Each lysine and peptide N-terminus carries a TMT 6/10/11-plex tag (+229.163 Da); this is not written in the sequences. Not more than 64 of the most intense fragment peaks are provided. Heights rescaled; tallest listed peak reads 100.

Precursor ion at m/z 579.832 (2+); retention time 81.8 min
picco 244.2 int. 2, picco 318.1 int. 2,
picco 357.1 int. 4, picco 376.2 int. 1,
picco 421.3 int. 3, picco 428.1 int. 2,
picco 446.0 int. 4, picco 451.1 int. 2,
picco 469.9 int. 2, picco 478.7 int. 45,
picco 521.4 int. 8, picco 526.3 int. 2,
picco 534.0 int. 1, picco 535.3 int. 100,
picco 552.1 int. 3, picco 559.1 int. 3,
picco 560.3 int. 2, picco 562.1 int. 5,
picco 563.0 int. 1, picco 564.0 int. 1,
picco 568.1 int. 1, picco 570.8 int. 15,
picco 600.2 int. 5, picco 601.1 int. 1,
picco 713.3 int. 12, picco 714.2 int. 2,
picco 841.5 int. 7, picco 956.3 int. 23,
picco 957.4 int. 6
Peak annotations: {"y4+": 446.0, "y5+ +I": 559.1, "b3+ +QEI": 600.2, "b4+ +I": 713.3, "b5+ +Q": 841.5, "b6+ +D": 956.3, "y4-H2O+": 428.1, "prec-H2O++": 570.8, "b3+ iso1": 601.1, "b4+ iso1": 714.2, "b6+ iso1": 957.4}
Proposed sequence: QEIIQDLA
Match probability: 99%
Other contenders: none
Elemental formula: C48[13C]4H88N11[15N]O17
Theoretical neutral mass: 1157.6495 Da
Explained intensity: 30%
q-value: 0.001
Specificity: one end was not made by the enzyme

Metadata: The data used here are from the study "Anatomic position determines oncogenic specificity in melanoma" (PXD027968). The sample was prepared from Homo sapiens. Experimental condition: strain: WM3918; material: melanoma cells; genotype: CRKL overexpression; extract: anti-V5 immunoprecipitation; multiplexed groups: V5-tagged CRKL bait (6 replicates) and untagged CRKL control (5 replicates). Digestion enzyme: trypsin. Run on Orbitrap Fusion Lumos, fragmented with CID. Fragment tolerance: 0.5 m/z.